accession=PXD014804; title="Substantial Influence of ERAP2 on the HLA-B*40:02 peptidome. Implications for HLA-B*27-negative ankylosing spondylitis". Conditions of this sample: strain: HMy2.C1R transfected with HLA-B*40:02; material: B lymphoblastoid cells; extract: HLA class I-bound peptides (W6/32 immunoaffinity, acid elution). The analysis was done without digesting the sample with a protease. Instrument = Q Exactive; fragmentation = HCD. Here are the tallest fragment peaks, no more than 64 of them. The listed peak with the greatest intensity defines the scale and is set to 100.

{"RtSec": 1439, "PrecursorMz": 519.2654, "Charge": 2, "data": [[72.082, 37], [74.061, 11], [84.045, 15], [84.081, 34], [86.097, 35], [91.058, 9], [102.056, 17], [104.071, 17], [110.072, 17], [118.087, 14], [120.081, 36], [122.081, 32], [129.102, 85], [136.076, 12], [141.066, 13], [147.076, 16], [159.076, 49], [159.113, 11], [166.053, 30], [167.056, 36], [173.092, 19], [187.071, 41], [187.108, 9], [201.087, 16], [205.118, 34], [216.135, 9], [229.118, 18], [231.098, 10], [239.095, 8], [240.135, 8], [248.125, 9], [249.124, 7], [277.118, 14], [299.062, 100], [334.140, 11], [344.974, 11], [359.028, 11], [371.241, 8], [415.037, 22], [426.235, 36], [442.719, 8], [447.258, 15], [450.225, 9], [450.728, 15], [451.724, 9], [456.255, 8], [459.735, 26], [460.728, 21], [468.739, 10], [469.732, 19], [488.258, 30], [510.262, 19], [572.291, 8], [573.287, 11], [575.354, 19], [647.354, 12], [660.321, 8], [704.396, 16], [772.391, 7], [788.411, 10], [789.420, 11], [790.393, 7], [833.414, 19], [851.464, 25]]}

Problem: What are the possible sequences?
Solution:
#1 GEFEKGGKSV: 0.99

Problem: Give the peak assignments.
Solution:
159.08	a2
187.07	b2
72.08	imm. V
426.24	y8++
120.08	imm. F
205.12	y2
84.08	imm. K-NH3
851.46	y8
460.73	b9++
510.26	precursor-H2O++
575.35	y6
833.41	b8
102.06	imm. E
704.40	y7
447.26	y5
84.05	imm. E-H2O
118.09	y1
334.14	b3
187.11	y2-H2O
451.72	b9-H2O++
371.24	internal KGGK